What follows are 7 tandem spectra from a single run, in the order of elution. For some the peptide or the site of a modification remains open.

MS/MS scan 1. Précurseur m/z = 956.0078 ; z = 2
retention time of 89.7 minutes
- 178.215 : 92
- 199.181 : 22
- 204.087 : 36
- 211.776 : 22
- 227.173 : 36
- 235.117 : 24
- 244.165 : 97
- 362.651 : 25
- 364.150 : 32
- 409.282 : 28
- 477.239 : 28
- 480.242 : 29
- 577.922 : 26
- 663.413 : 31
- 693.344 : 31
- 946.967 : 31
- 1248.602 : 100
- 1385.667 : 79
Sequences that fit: {"LLISVHGGLQNFEMQPK": 0.90}
Explained intensity: 55%; Backbone bonds with an ion: 4 of 16; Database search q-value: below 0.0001
Interpreted peaks:
- 178.215 : 92 "?"
- 199.181 : 22 "a2"
- 204.087 : 36 "?"
- 211.776 : 22 "?"
- 227.173 : 36 "b2"
- 235.117 : 24 "?"
- 244.165 : 97 "y2"
- 362.651 : 25 "?"
- 364.150 : 32 "?"
- 409.282 : 28 "b4-H2O"
- 477.239 : 28 "?"
- 480.242 : 29 "?"
- 577.922 : 26 "?"
- 663.413 : 31 "b6"
- 693.344 : 31 "y12++"
- 946.967 : 31 "?"
- 1248.602 : 100 "y11"
- 1385.667 : 79 "y12"

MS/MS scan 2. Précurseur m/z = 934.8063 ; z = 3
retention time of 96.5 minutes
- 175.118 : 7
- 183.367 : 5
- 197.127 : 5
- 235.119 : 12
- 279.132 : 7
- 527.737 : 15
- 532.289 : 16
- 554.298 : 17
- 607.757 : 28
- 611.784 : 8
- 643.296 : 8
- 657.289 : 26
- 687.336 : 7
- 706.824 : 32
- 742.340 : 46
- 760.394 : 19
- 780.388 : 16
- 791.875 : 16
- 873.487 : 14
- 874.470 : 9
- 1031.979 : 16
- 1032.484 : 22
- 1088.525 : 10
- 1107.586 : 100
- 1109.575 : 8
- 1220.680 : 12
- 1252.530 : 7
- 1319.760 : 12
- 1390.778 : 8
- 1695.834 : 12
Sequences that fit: {"RTC(cam)EEHQLC(cam)VVAVLPHILDTGAAGR": 0.90}
Explained intensity: 75%; Backbone bonds with an ion: 11 of 24; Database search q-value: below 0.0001
Interpreted peaks:
- 175.118 : 7 "y1"
- 183.367 : 5 "?"
- 197.127 : 5 "?"
- 235.119 : 12 "int. PH"
- 279.132 : 7 "?"
- 527.737 : 15 "b8++"
- 532.289 : 16 "y6"
- 554.298 : 17 "y11++"
- 607.757 : 28 "b9++"
- 611.784 : 8 "?"
- 643.296 : 8 "?"
- 657.289 : 26 "b10++"
- 687.336 : 7 "?"
- 706.824 : 32 "b11++"
- 742.340 : 46 "b12++"
- 760.394 : 19 "y8"
- 780.388 : 16 "?"
- 791.875 : 16 "b13++"
- 873.487 : 14 "y9"
- 874.470 : 9 "?"
- 1031.979 : 16 "?"
- 1032.484 : 22 "?"
- 1088.525 : 10 "?"
- 1107.586 : 100 "y11"
- 1109.575 : 8 "?"
- 1220.680 : 12 "y12"
- 1252.530 : 7 "?"
- 1319.760 : 12 "y13"
- 1390.778 : 8 "y14"
- 1695.834 : 12 "b14"

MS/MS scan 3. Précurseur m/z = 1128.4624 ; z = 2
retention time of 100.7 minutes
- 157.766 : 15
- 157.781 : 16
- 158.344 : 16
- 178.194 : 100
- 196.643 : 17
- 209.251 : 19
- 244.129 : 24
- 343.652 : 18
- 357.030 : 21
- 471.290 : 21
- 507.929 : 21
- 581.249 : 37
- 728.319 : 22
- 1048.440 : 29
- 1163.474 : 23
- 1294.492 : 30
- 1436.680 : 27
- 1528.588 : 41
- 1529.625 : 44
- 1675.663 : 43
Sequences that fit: {"(pyro)-QPDKEFSFMDEEEEDEIR": 0.90}
Explained intensity: 39%; Backbone bonds with an ion: 5 of 17; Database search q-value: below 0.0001
Interpreted peaks:
- 157.766 : 15 "?"
- 157.781 : 16 "?"
- 158.344 : 16 "?"
- 178.194 : 100 "?"
- 196.643 : 17 "?"
- 209.251 : 19 "?"
- 244.129 : 24 "?"
- 343.652 : 18 "?"
- 357.030 : 21 "?"
- 471.290 : 21 "?"
- 507.929 : 21 "?"
- 581.249 : 37 "b5"
- 728.319 : 22 "b6"
- 1048.440 : 29 "y8"
- 1163.474 : 23 "y9"
- 1294.492 : 30 "y10"
- 1436.680 : 27 "?"
- 1528.588 : 41 "y12"
- 1529.625 : 44 "?"
- 1675.663 : 43 "y13"

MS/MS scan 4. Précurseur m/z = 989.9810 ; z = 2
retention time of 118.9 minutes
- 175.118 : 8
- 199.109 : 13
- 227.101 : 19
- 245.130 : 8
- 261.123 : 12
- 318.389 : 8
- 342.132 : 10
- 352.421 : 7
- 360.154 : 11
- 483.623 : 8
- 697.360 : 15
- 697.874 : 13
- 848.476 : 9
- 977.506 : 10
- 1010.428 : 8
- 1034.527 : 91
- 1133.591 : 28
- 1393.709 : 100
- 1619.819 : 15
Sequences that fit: {"MLDPEPYVGEMSAVTLAR": 0.90}
Explained intensity: 86%; Backbone bonds with an ion: 8 of 17; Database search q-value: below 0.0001
Interpreted peaks:
- 175.118 : 8 "y1"
- 199.109 : 13 "int. PE-CO"
- 227.101 : 19 "int. PE"
- 245.130 : 8 "b2"
- 261.123 : 12 "int. PY"
- 318.389 : 8 "?"
- 342.132 : 10 "?"
- 352.421 : 7 "?"
- 360.154 : 11 "b3"
- 483.623 : 8 "?"
- 697.360 : 15 "y13++"
- 697.874 : 13 "?"
- 848.476 : 9 "y8"
- 977.506 : 10 "y9"
- 1010.428 : 8 "?"
- 1034.527 : 91 "y10"
- 1133.591 : 28 "y11"
- 1393.709 : 100 "y13"
- 1619.819 : 15 "y15"

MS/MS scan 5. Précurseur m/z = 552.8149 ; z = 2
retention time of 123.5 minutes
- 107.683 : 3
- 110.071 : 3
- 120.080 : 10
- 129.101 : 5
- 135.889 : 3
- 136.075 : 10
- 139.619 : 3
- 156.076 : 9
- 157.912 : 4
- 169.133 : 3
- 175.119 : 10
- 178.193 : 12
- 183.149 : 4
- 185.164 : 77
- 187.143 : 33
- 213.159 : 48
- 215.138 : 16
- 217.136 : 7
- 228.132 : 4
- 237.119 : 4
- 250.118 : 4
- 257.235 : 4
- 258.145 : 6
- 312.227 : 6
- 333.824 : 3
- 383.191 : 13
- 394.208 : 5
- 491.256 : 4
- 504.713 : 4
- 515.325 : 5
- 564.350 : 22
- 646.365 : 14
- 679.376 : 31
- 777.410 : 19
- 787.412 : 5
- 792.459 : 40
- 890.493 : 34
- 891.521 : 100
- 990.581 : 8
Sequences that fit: {"TILMMLLNR": 0.99}
Explained intensity: 22%; Backbone bonds with an ion: 5 of 8; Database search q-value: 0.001
Interpreted peaks:
- 107.683 : 3 "?"
- 110.071 : 3 "?"
- 120.080 : 10 "?"
- 129.101 : 5 "?"
- 135.889 : 3 "?"
- 136.075 : 10 "?"
- 139.619 : 3 "?"
- 156.076 : 9 "?"
- 157.912 : 4 "?"
- 169.133 : 3 "?"
- 175.119 : 10 "y1"
- 178.193 : 12 "?"
- 183.149 : 4 "?"
- 185.164 : 77 "?"
- 187.143 : 33 "a2"
- 213.159 : 48 "?"
- 215.138 : 16 "b2"
- 217.136 : 7 "?"
- 228.132 : 4 "?"
- 237.119 : 4 "?"
- 250.118 : 4 "?"
- 257.235 : 4 "?"
- 258.145 : 6 "?"
- 312.227 : 6 "?"
- 333.824 : 3 "?"
- 383.191 : 13 "?"
- 394.208 : 5 "?"
- 491.256 : 4 "?"
- 504.713 : 4 "?"
- 515.325 : 5 "y4"
- 564.350 : 22 "?"
- 646.365 : 14 "y5"
- 679.376 : 31 "?"
- 777.410 : 19 "y6"
- 787.412 : 5 "?"
- 792.459 : 40 "?"
- 890.493 : 34 "y7"
- 891.521 : 100 "?"
- 990.581 : 8 "?"
Another precursor seems to contribute: LVVLDYIIR [z=2] - b2 = 213.159 | b3 = 312.227 | y4 = 564.350 | y5 = 679.376 | y6 = 792.459 | y7 = 891.521

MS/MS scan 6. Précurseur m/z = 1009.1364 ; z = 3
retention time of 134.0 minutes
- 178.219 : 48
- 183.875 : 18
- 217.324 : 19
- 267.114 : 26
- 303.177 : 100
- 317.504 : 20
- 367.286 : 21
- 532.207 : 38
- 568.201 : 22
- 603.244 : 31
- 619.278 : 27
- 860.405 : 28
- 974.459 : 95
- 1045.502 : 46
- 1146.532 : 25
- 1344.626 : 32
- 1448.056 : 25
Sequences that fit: {"YMNPAIVAPDGFDIIDM(ox)TAGGQINSDQR": 0.30, "YM(ox)NPAIVAPDGFDIIDMTAGGQINSDQR": 0.30}
Localization is not certain.
Interpreted peaks, taking the likeliest candidate:
- 178.219 : 48 "?"
- 183.875 : 18 "?"
- 217.324 : 19 "?"
- 267.114 : 26 "a2"
- 303.177 : 100 "y2"
- 317.504 : 20 "?"
- 367.286 : 21 "?"
- 532.207 : 38 "?"
- 568.201 : 22 "?"
- 603.244 : 31 "?"
- 619.278 : 27 "y5"
- 860.405 : 28 "y7"
- 974.459 : 95 "y9"
- 1045.502 : 46 "y10"
- 1146.532 : 25 "y11"
- 1344.626 : 32 "?"
- 1448.056 : 25 "?"

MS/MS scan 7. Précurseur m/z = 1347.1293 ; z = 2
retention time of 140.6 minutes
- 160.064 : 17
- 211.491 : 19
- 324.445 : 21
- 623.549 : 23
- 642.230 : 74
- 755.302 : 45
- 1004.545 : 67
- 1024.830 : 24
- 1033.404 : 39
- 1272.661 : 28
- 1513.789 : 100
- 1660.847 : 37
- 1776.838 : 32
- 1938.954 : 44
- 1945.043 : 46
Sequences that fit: {"NTC(cam)EHIYDFPPLSEELISEMIR": 0.60}
Interpreted peaks:
- 160.064 : 17 "?"
- 211.491 : 19 "?"
- 324.445 : 21 "?"
- 623.549 : 23 "?"
- 642.230 : 74 "b5"
- 755.302 : 45 "b6"
- 1004.545 : 67 "?"
- 1024.830 : 24 "?"
- 1033.404 : 39 "b8"
- 1272.661 : 28 "?"
- 1513.789 : 100 "y13"
- 1660.847 : 37 "y14"
- 1776.838 : 32 "?"
- 1938.954 : 44 "y16"
- 1945.043 : 46 "?"

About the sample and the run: The sample is from Homo sapiens. The digesting enzyme was trypsin. The spectra were recorded on Orbitrap Fusion Lumos.